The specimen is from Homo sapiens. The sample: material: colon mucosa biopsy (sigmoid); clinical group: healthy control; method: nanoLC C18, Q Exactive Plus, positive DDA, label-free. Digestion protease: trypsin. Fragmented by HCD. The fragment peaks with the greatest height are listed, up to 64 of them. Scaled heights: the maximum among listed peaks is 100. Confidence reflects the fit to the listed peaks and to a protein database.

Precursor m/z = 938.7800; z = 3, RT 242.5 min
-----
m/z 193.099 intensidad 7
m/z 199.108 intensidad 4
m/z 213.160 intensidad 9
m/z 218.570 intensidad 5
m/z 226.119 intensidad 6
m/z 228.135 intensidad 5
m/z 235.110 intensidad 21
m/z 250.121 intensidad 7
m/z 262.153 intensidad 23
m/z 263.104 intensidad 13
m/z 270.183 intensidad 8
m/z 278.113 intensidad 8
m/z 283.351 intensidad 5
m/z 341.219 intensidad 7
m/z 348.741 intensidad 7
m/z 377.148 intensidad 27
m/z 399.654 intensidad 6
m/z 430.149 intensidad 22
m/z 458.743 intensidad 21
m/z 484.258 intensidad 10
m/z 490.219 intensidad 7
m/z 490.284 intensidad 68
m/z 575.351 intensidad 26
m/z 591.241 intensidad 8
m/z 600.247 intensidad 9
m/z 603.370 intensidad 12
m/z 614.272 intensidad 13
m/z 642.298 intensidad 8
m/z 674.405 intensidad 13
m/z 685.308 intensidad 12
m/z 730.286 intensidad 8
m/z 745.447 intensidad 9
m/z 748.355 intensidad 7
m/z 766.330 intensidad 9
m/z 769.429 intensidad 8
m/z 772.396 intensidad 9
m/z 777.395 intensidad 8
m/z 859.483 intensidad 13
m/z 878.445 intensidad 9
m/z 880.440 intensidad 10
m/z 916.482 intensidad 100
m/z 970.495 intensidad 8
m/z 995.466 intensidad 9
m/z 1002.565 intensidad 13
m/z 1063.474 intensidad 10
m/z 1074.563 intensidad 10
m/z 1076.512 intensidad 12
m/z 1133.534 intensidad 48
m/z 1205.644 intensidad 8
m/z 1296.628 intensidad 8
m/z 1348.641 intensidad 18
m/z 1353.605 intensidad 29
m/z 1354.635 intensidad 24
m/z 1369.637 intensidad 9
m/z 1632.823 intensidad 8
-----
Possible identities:
* DFNLLEQ(+0.98)TETLGVGYGC(+57.02)PEDSLISR - 75%
* DFNLLEQTETLGVGYGC(+57.02)PEDSLISR as its M+1 isotope - 15%
Deamidation and a 13C precursor both add about 1 Da.
Protein: Laminin subunit alpha-4 (LAMA4, Q16363)
Taxon: Homo sapiens
Neutral mass: 2813.318 Da
Matched peaks for the leading candidate:
-----
m/z 193.099 intensidad 7 unknown
m/z 199.108 intensidad 4 unknown
m/z 213.160 intensidad 9 unknown
m/z 218.570 intensidad 5 unknown
m/z 226.119 intensidad 6 unknown
m/z 228.135 intensidad 5 internal NL
m/z 235.110 intensidad 21 a2
m/z 250.121 intensidad 7 unknown
m/z 262.153 intensidad 23 y2
m/z 263.104 intensidad 13 b2
m/z 270.183 intensidad 8 internal LGV
m/z 278.113 intensidad 8 internal GYG
m/z 283.351 intensidad 5 unknown
m/z 341.219 intensidad 7 internal NLL
m/z 348.741 intensidad 7 unknown
m/z 377.148 intensidad 27 b3
m/z 399.654 intensidad 6 unknown
m/z 430.149 intensidad 22 unknown
m/z 458.743 intensidad 21 y8^2+
m/z 484.258 intensidad 10 unknown
m/z 490.219 intensidad 7 unknown
m/z 490.284 intensidad 68 unknown
m/z 575.351 intensidad 26 y5
m/z 591.241 intensidad 8 unknown
m/z 600.247 intensidad 9 unknown
m/z 603.370 intensidad 12 unknown
m/z 614.272 intensidad 13 unknown
m/z 642.298 intensidad 8 unknown
m/z 674.405 intensidad 13 unknown
m/z 685.308 intensidad 12 unknown
m/z 730.286 intensidad 8 unknown
m/z 745.447 intensidad 9 unknown
m/z 748.355 intensidad 7 unknown
m/z 766.330 intensidad 9 unknown
m/z 769.429 intensidad 8 unknown
m/z 772.396 intensidad 9 unknown
m/z 777.395 intensidad 8 unknown
m/z 859.483 intensidad 13 unknown
m/z 878.445 intensidad 9 unknown
m/z 880.440 intensidad 10 unknown
m/z 916.482 intensidad 100 y8
m/z 970.495 intensidad 8 unknown
m/z 995.466 intensidad 9 unknown
m/z 1002.565 intensidad 13 unknown
m/z 1063.474 intensidad 10 unknown
m/z 1074.563 intensidad 10 unknown
m/z 1076.512 intensidad 12 y9
m/z 1133.534 intensidad 48 y10
m/z 1205.644 intensidad 8 unknown
m/z 1296.628 intensidad 8 unknown
m/z 1348.641 intensidad 18 unknown
m/z 1353.605 intensidad 29 unknown
m/z 1354.635 intensidad 24 unknown
m/z 1369.637 intensidad 9 unknown
m/z 1632.823 intensidad 8 unknown
-----